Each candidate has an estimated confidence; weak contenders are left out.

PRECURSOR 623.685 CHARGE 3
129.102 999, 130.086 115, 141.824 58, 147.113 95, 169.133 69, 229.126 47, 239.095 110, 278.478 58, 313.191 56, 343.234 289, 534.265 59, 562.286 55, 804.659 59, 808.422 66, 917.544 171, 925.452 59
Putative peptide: KASIGMHNLDAIKFPVK
Conf.: 90%
Modified residues: none
Elemental formula: C85H141N23O22S
Calculated monoisotopic mass: 1868.0342 Da
Explained intensity: 73%
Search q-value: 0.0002
Source protein: phenylalanine--tRNA ligase (pheT, A0A060HFR5)
Observed mass: 1868.033 Da
Residues whose order the peaks leave open: K1-L9, A11-F14, P15-V16
Peaks accounted for:
m/z 129.102: y1-H2O
m/z 130.086: y1-NH3
m/z 147.113: y1
m/z 343.234: y3
m/z 534.265: b10++
m/z 917.544: y8

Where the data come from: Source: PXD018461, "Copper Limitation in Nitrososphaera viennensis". The sample analysed here came from Nitrososphaera viennensis EN76. Recorded for this sample: strain: EN76; material: cells; treatment: copper limitation (TETA chelator); time: 13 days; extract: TRIzol protein extract. Protease used: trypsin. Spectrometer: Q Exactive Plus. Charge deconvolution was applied to those fragments whose charge was readable.